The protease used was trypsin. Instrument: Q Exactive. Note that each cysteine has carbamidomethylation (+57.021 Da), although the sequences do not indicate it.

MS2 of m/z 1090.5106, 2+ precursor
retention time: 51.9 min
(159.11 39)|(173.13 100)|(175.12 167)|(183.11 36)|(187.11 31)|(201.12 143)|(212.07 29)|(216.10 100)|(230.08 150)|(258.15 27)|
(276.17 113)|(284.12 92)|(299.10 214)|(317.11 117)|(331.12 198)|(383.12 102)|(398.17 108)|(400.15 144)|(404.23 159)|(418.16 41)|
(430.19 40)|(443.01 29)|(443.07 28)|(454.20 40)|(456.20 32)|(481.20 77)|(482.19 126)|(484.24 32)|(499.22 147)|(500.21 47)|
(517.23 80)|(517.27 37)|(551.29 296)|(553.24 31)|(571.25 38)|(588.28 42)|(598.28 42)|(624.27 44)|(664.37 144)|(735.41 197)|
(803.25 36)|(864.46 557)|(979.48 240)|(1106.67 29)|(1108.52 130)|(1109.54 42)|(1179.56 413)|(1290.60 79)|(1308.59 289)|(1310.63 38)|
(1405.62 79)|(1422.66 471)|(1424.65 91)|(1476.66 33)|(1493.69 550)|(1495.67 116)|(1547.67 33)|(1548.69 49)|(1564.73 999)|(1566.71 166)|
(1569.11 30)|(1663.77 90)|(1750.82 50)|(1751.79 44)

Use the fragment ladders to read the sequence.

Given a precursor m/z of 1090.5106 and a charge of 2+, the neutral mass equals 2179.007 Da.

We read the y series from the C-terminus, starting from water plus a proton (19.018):
y1 175.12: +156.10 = R
y2 276.17: +101.05 = T
y3 404.23: +128.06 = Q
y4 551.29: +147.06 = F
y5 664.37: +113.08 = L/I
y6 735.41: +71.04 = A
y7 864.46: +129.05 = E
y8 979.48: +115.02 = D
y9 1108.52: +129.04 = E
y10 1179.56: +71.04 = A
y11 1308.59: +129.03 = E
y13 1493.69: +185.10 = a gap that fits A + N, or G + K, or G + Q (order open)
y14 1564.73: +71.04 = A
y ion 1750.82: +186.09 = a gap that fits W, or S + V (order open)
Remaining mass between the last y ion and MH+: 429.19 = a gap of unknown composition

We read the b series from the N-terminus, starting from a proton (1.007):
b2 201.12: +200.11 = a gap that fits L/I + S, or T + V (order open)
b4 430.19: +229.07 = a gap that fits D + N (order open)
b5 517.23: +87.04 = S

The complement of y 1564.73 lies 99.06 from b 517.23: V

So far the sequence reads {200.11}{229.07}SVA{185.10}EAEDEALFQTR, with masses in place of the unread parts. I and L are not distinguished.

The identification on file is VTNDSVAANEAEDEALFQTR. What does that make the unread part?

200.11: VT, 200.116 by calculation
229.07: ND, 229.070 by calculation
185.10: AN, 185.080 by calculation
Calculated mass 2179.003 Da; observed 2179.007 Da.

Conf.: 99%
Peak identities:
159.11 internal SV-28
173.13 a2
175.12 y1
183.11 b2-18
187.11 internal SV
201.12 b2
216.10 internal TN
230.08 internal ND
258.15 internal SVA
276.17 y2
299.10 internal NDS-18
317.11 internal NDS
331.12 internal TND
404.23 y3
418.16 internal TNDS
430.19 b4
499.22 b5-18
500.21 b5-17
517.23 b5
551.29 y4
598.28 b6-18
664.37 y5
735.41 y6
864.46 y7
979.48 y8
1108.52 y9
1179.56 y10
1290.60 y11-18
1308.59 y11
1405.62 y12-17
1422.66 y12
1476.66 y13-17
1493.69 y13
1547.67 y14-17
1564.73 y14
1663.77 y15
1750.82 y16